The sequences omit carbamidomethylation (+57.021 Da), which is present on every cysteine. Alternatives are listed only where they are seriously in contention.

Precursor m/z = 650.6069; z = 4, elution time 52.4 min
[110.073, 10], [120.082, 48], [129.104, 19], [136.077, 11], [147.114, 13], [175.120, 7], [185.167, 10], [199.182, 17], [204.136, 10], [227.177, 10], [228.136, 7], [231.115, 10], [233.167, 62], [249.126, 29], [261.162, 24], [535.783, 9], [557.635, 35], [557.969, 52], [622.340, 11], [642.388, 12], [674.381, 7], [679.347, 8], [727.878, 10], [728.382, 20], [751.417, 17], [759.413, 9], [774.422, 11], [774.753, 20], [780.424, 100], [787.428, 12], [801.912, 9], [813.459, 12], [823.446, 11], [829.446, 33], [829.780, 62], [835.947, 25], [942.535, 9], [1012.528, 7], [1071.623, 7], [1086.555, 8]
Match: IFSGSSHQDLSQKIADRLGLELGK
How sure: 90%
Theoretical neutral mass: 2598.3766 Da | Precursor mass error: +8.4 ppm | Neutral mass: 2598.398 Da | Order not shown by the fragments: G4-S6, Q8-I14, A15-L22
Explained peaks:
110.073 → H immonium
120.082 → F immonium
129.104 → y1-H2O
147.114 → y1
204.136 → y2
233.167 → a2
261.162 → b2
622.340 → y23++++
674.381 → y18+++
751.417 → y21+++
780.424 → y22+++
829.446 → y23+++
829.780 → y23+++ isotope
942.535 → y17++
1012.528 → b19-NH3++
1071.623 → y10

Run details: Sample organism: Homo sapiens. Proteolytic enzyme: trypsin. The fragmentation method was HCD.